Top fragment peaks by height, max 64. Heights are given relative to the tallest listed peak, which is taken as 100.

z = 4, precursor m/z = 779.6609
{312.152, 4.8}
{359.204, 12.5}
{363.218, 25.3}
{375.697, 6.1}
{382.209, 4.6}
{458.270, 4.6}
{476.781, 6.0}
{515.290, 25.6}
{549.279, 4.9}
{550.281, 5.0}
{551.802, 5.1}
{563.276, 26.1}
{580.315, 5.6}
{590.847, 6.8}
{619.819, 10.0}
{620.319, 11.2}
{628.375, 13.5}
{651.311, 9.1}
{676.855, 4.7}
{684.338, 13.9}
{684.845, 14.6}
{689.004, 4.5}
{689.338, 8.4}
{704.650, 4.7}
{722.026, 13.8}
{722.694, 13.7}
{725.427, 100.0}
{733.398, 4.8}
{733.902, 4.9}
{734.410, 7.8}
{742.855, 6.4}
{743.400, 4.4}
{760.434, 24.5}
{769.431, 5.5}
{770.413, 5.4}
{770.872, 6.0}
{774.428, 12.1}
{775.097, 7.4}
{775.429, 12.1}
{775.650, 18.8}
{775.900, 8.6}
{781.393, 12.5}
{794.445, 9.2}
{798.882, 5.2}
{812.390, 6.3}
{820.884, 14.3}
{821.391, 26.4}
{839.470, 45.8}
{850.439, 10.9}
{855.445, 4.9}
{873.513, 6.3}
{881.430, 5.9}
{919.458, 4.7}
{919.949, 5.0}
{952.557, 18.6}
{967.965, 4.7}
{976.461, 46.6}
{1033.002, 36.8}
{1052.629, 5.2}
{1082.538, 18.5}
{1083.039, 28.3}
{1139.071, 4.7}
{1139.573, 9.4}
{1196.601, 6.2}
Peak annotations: 359.204 y3 +PSR | 458.270 y4 +V | 515.290 y5 +G | 628.375 y6 +L | 725.427 y7 +P | 363.218 y7++ | 839.470 y8 +N | 952.557 y9 +L | 476.781 y9++ | 375.697 b6++ | 881.430 b7 +M | 563.276 b9++ +PF | 619.819 b10++ +L | 684.338 b11++ +E | 820.884 b14++ +DGT | 976.461 b17++ +PVD | 651.311 b17+++ | 1033.002 b18++ +I | 689.004 b18+++ | 1082.538 b19++ +V | 722.026 b19+++ | 1139.071 b20++ +L | 312.152 internal PVD | 382.209 internal NPLG | 620.319 b10++ iso1 | 684.845 b11++ iso1 | 689.338 b18+++ iso1 | 821.391 b14++ iso1 | 1083.039 b19++ iso1 | 1139.573 b20++ iso1
Suggested sequence: IVRHEDMPFLEDGTPVDIVLNPLGVPSR, probability 99%
Mods: none; Molecular formula: C139H223N37O42S; Precursor error: -0.9 ppm; Intensity explained: 69%; Bonds covered: 15 of 27; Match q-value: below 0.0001; From protein: DNA-directed RNA polymerase subunit beta (rpoB, A0A444W1D3); Location: 1062-1089; Order taken from the database: I1-D6, P8-F9, D12-T14, P15-D17, P26-R28

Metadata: Species of origin: Flavobacterium sp. F52. Experimental condition: material: whole cells; medium: minimal A medium with glucose. The peptides come from proteins digested with trypsin. The spectra were recorded on Orbitrap Fusion.